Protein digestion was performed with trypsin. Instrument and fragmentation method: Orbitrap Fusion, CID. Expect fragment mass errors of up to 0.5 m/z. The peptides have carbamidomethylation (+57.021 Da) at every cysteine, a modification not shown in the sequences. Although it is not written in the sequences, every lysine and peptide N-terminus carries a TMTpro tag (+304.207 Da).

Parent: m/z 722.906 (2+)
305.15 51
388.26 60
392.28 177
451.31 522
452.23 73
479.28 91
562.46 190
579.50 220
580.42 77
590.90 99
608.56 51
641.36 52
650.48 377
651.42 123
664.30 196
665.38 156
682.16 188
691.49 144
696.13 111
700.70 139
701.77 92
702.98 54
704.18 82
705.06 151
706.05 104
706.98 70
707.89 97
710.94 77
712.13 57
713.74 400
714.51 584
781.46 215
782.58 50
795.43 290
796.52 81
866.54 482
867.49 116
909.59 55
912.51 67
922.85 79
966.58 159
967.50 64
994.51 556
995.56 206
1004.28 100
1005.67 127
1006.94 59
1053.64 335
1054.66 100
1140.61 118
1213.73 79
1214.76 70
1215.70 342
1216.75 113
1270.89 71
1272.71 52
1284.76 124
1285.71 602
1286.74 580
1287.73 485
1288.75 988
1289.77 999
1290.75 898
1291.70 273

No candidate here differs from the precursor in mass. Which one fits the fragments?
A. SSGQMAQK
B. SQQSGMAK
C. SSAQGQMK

(A)
Matched b and y ions by option: 13 for A, 4 for B and 6 for C.

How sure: very strong
Peak assignments: [(579.50, "y2"), (650.48, "y3"), (781.46, "y4"), (909.59, "y5"), (966.58, "y6"), (1053.64, "y7"), (392.28, "b1"), (479.28, "b2"), (664.30, "b4"), (795.43, "b5"), (866.54, "b6"), (994.51, "b7"), (562.46, "y2-NH3"), (451.31, "y1 or a2"), (713.74, "precursor-H2O^2+"), (580.42, "y2 M+1"), (651.42, "y3 M+1"), (782.58, "y4 M+1"), (796.52, "b5 M+1"), (867.49, "b6 M+1"), (967.50, "y6 M+1"), (995.56, "b7 M+1"), (1054.66, "y7 M+1")]